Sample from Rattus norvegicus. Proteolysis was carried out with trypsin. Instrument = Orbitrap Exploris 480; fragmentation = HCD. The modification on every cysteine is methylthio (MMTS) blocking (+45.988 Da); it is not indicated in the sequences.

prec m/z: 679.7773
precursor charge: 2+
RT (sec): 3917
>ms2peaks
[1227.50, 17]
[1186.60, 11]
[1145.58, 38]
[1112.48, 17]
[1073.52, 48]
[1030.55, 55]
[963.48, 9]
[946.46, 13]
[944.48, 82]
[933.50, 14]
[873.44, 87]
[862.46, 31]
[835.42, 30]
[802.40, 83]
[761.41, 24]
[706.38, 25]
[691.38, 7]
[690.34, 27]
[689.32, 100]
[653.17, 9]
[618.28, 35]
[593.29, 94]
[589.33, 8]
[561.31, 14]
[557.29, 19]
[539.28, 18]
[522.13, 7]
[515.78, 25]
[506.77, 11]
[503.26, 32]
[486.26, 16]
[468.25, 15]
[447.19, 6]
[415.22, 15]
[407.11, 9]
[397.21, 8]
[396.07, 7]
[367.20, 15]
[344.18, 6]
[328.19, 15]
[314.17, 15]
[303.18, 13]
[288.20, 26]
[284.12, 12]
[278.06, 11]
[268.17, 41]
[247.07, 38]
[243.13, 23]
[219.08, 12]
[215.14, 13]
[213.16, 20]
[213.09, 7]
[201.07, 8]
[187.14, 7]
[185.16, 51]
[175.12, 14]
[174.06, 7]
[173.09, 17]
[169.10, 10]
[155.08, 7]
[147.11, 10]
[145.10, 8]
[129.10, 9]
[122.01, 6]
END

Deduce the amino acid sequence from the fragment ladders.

The 2+ precursor at m/z 679.7773 corresponds to a neutral mass of 1357.540 Da.

y ions read from the C-terminal end; the starting point is water plus a proton (19.018):
y1 147.11: +128.09 = K
y3 367.20: +220.09 = maybe G + Y; order not shown
y5 593.29: +226.09 = maybe E + P; order not shown
y6 706.38: +113.09 = L/I
y7 835.42: +129.04 = E
y8 963.48: +128.06 = Q
y9 1112.48: +149.00 = C(+45.99)
y10 1227.50: +115.02 = D
From the final y ion to the full peptide (MH+): 131.05 = M

Reading from the N-terminal end, the b series starts at a proton (1.007):
b2 247.07: +246.06 = maybe C(+45.99) + P, or D + M; order not shown
b3 396.07: +149.00 = C(+45.99)
b5 653.17: +257.10 = maybe A + W, or E + Q; order not shown

That gives MDCQEL[gap 226.09][gap 220.09]K; these steps do not settle the rest. Read L as L or I.

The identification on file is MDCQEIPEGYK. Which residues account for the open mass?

226.09 Da is PE, whose residues add up to 226.095.
220.09 Da is GY, whose residues add up to 220.085.
The whole peptide comes to 1357.535 Da, against 1357.540 measured.

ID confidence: 99%
Peak labels: 147.11: y(1)+; 367.20: y(3)+; 593.29: y(5)+; 706.38: y(6)+; 835.42: y(7)+; 963.48: y(8)+; 1112.48: y(9)+; 1227.50: y(10)+; 247.07: b(2)+; 396.07: b(3)+; 653.17: b(5)+; 129.10: y(1)-H2O+; 946.46: y(8)-NH3+; 219.08: a(2)+
Another precursor seems to contribute: ATLEAAIADAEQR (2+), giving 173.09: b(2)+; 175.12: y(1)+; 303.18: y(2)+; 415.22: b(4)+; 486.26: b(5)+; 503.26: y(4)+; 557.29: b(6)+; 618.28: y(5)+; 689.32: y(6)+; 802.40: y(7)+; 873.44: y(8)+; 944.48: y(9)+; 1073.52: y(10)+; 1186.60: y(11)+